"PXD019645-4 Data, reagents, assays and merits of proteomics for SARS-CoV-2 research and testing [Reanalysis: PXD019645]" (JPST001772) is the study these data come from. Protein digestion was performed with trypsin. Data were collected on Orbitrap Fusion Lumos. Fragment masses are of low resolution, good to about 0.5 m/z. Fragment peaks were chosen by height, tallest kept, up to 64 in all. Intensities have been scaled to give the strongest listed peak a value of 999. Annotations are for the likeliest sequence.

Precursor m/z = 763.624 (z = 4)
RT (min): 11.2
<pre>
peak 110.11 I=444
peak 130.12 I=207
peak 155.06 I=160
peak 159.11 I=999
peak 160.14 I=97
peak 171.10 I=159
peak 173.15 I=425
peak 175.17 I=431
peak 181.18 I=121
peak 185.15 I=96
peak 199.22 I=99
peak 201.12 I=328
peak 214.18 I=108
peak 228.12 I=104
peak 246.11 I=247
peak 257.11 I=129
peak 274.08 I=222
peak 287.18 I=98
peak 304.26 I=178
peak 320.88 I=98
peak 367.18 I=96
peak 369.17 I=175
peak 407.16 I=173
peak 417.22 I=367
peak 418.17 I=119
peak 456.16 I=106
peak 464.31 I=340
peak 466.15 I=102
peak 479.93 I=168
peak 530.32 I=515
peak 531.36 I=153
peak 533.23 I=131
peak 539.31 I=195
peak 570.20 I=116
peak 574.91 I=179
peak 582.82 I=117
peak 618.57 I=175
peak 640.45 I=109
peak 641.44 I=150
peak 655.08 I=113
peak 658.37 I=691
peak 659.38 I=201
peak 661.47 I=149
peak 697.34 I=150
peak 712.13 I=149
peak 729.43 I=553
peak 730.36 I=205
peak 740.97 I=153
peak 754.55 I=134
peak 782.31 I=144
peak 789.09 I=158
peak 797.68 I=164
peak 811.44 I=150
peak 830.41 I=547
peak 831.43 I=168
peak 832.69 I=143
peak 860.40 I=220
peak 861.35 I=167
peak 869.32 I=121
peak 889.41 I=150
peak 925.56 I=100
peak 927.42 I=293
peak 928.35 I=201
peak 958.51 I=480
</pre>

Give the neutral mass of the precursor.
3050.467 Da. Working: subtract the proton mass 1.00728 from the m/z, then multiply by 4.

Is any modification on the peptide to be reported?
The answer is no.

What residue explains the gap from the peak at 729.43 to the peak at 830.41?
Taking the difference yields 100.98, in agreement with threonine (T), residue mass 101.05.

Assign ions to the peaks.
175.17,y1 +R
304.26,y2 +E
417.22,y3 +I
530.32,y4 +I
658.37,y5 +Q
729.43,y6 +A
830.41,y7 +T
927.42,y8 +P
464.31,y8 2+
201.12,b2 +LS
369.17,b3-H2O
173.15,a2
110.11,immonium H
159.11,immonium W
418.17,y3 iso1
531.36,y4 iso1
659.38,y5 iso1
730.36,y6 iso1
831.43,y7 iso1
928.35,y8 iso1

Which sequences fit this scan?
#1 LSWSPDGHYLVSAHAMNNSGPTAQIIER (prob. 99%)

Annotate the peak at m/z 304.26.
m/z 304.26 is y2: the last 2 residues (ER), charge 1+.

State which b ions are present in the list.
b2.